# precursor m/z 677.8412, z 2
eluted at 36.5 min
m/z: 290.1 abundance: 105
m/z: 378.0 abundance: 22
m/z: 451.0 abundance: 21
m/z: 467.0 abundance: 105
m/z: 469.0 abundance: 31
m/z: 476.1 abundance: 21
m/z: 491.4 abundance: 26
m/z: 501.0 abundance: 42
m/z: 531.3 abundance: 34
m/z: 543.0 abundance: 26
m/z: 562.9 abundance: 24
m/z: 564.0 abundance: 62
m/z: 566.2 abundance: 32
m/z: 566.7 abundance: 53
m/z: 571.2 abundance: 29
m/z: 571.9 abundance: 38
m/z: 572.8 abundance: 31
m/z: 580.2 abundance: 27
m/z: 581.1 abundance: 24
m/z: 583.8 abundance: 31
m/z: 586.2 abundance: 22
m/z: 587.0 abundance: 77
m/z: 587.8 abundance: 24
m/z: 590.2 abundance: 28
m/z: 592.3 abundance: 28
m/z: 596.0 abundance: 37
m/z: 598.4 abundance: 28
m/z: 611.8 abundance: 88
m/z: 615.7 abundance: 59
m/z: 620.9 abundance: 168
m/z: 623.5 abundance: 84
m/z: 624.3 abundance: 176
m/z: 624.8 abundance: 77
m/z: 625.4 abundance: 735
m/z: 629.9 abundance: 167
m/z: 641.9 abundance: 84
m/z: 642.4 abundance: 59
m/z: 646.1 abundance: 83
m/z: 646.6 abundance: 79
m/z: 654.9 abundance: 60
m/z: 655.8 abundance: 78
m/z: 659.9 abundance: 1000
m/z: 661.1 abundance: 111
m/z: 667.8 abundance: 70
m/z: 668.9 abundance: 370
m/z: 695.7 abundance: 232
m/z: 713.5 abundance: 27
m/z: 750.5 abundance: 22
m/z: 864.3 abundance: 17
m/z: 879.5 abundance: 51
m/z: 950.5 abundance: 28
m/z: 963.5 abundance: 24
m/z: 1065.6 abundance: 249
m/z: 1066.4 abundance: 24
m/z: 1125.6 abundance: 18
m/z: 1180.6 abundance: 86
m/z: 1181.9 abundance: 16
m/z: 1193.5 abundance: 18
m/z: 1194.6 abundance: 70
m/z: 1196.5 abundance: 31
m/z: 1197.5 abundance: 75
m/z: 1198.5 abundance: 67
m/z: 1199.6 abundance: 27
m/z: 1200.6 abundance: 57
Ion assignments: 290.1: y2 +DR, 476.1: y4 +AD, 864.3: y8, 963.5: y9 +V, 491.4: b2 +(tmtpro)-SV, 592.3: b3 +T, 750.5: b5 +AS, 879.5: b6 +E, 950.5: b7 +A, 1065.6: b8 +D, 1180.6: b9 +D, 668.9: precursor-H2O²⁺, 1066.4: b8 M+1
Candidate peptides:
1. (tmtpro)-SVTASEADDR | 0.99
PTMs: a TMTpro tag on the N-terminus | Explained intensity: 18% | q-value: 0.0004 | Taxon: Streptomyces formicae | Observed mass: 1353.668 Da

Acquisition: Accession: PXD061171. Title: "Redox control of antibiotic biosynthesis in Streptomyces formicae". This sample is of Streptomyces formicae origin. Sample conditions: material: whole-cell biomass; medium: SFM agar; time: 5 days growth. Proteins were cut into peptides with trypsin. How were the spectra acquired? On Orbitrap Eclipse, using CID. Fragment masses are of low resolution, good to about 0.5 m/z.